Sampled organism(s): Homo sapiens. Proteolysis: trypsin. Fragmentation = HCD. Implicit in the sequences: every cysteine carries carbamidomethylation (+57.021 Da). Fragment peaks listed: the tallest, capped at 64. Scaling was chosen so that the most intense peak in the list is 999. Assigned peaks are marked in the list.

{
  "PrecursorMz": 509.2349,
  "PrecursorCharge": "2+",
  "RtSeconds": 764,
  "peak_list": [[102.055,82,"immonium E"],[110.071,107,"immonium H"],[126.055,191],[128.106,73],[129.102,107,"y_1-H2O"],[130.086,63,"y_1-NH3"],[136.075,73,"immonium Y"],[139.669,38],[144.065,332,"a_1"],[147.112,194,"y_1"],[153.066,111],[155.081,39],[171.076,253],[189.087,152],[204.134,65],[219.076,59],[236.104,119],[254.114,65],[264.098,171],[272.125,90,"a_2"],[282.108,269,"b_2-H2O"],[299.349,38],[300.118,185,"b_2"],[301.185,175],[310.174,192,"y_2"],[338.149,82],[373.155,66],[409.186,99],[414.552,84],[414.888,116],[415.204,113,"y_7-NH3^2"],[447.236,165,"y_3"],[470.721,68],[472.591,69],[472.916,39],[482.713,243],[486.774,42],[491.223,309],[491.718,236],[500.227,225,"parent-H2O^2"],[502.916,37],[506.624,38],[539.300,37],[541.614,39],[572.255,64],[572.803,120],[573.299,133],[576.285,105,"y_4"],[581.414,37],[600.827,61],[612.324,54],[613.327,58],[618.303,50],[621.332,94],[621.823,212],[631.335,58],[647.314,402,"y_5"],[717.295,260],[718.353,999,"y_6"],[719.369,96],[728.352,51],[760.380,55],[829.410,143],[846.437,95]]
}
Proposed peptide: [Acetyl]-EQAAEHYK (secure)
Mods: acetylation on the N-terminus | Calculated monoisotopic mass: 1016.4563 Da | Precursor error: -1.1 ppm | From protein: Nuclear mitotic apparatus protein 1 (NUMA1, Q14980) | Position in protein: 1604-1611 | Species: Homo sapiens | Residues whose order the peaks leave open: E1-Q2